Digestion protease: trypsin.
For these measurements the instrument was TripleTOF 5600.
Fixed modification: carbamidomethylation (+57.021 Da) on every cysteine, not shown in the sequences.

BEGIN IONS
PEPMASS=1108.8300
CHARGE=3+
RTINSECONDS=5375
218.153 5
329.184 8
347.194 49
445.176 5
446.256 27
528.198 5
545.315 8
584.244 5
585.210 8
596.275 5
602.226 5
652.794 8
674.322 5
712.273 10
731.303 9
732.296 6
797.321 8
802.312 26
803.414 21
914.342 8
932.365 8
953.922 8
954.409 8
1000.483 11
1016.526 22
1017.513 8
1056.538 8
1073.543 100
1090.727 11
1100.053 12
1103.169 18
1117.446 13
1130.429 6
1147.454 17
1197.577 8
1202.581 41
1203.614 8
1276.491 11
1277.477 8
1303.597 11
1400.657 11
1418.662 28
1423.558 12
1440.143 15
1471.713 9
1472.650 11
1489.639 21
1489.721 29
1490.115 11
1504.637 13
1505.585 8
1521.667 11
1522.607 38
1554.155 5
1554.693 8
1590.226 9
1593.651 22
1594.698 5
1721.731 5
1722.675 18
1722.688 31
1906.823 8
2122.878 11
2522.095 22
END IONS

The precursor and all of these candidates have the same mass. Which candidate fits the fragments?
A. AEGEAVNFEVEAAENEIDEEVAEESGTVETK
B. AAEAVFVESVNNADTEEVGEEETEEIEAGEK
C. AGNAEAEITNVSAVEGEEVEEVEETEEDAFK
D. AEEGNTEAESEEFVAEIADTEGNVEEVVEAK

Candidate D: AEEGNTEAESEEFVAEIADTEGNVEEVVEAK.

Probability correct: 99%
Peaks accounted for:
mz,ion
218.153,y2 +AK
347.194,y3 +E
446.256,y4 +V
545.315,y5 +V
803.414,y7 +EE
1016.526,y9 +NV
1073.543,y10 +G
1202.581,y11 +E
1303.597,y12 +T
1418.662,y13 +D
1489.721,y14 +A
1197.577,y22^2
602.226,b6
731.303,b7 +E
802.312,b8 +A
1147.454,b11 +ESE
1276.491,b12 +E
1423.558,b13 +F
1522.607,b14 +V
1593.651,b15 +A
1722.688,b16 +E
1906.823,b18 +IA
2122.878,b20 +DT
2522.095,b24
329.184,y3-18
1056.538,y10-17
1400.657,y13-18
1471.713,y14-18
1472.650,y14-17
1489.639,y28-17^2
1554.155,y29-17^2
584.244,b6-18
585.210,b6-17
914.342,b9-17
1130.429,b11-17
1504.637,b14-18
1505.585,b14-17
1103.169,parent-17^3
732.296,b7 isotope
1017.513,y9 isotope
1277.477,b12 isotope